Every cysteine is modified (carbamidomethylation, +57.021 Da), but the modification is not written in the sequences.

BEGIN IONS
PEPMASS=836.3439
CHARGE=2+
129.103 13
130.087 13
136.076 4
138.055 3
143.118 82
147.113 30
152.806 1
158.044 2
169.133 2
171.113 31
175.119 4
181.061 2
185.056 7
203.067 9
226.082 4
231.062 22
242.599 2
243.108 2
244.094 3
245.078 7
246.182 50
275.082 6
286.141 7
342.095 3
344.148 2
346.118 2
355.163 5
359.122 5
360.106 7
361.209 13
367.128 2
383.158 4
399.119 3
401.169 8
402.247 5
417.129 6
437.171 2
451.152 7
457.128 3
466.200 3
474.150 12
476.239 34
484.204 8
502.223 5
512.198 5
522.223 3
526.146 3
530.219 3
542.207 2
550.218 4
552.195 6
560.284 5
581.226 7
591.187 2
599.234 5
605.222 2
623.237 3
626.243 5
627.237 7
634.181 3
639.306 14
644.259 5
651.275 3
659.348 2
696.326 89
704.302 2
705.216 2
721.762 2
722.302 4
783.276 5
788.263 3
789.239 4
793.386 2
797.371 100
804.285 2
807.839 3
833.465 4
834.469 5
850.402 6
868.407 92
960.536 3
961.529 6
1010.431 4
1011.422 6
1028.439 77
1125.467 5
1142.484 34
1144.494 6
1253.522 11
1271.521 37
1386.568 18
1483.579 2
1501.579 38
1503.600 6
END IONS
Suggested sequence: GLN(deam)DENCATGYDDVK (near certain)
Molecular formula: C67H102N18O30S
Calculated monoisotopic mass: 1670.6730 Da
Precursor mass error: +0.2 ppm
Bond coverage: 14 of 14
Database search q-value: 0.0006
From protein: nitrate reductase (quinone) (HWQ14_14855, A0A7H8UGL1)
Protein positions: 487-501
Marked peaks:
147.113: y1
246.182: y2
361.209: y3
476.239: y4
639.306: y5
696.326: y6
797.371: y7
868.407: y8
1028.439: y9
1142.484: y10
1271.521: y11
1386.568: y12
1501.579: y13
807.839: y14++
171.113: b2
286.141: b3
401.169: b4
644.259: b6
804.285: b7
129.103: y1-H2O
130.087: y1-NH3
850.402: y8-H2O
1010.431: y9-H2O
1011.422: y9-NH3
1125.467: y10-NH3
1253.522: y11-H2O
1483.579: y13-H2O
383.158: b4-H2O
512.198: b5-H2O
626.243: b6-H2O
143.118: a2
203.067: N(deam)D-CO internal
226.082: EN-H2O internal
231.062: N(deam)D internal
244.094: EN internal
245.078: DE internal
275.082: NC internal
342.095: N(deam)DE-H2O internal
344.148: LN(deam)D internal
346.118: NCA internal
359.122: DEN internal
360.106: N(deam)DE internal
437.171: TGYD internal
451.152: GYDD internal
474.150: N(deam)DEN internal
136.076: imm Y

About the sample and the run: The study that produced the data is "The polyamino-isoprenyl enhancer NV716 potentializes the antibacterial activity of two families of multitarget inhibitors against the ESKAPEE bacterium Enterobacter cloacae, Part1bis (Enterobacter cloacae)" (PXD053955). Biological source: Enterobacter cloacae. Sample details: strain: ATCC 23355; material: cell lysate; extract: streptavidin enrichment of click-labelled proteins. Proteins were cut into peptides with trypsin. Instrument for these spectra: Q Exactive Plus. Peaks come from MaxQuant's processed lists, in which most multiply charged fragments are given as 1+.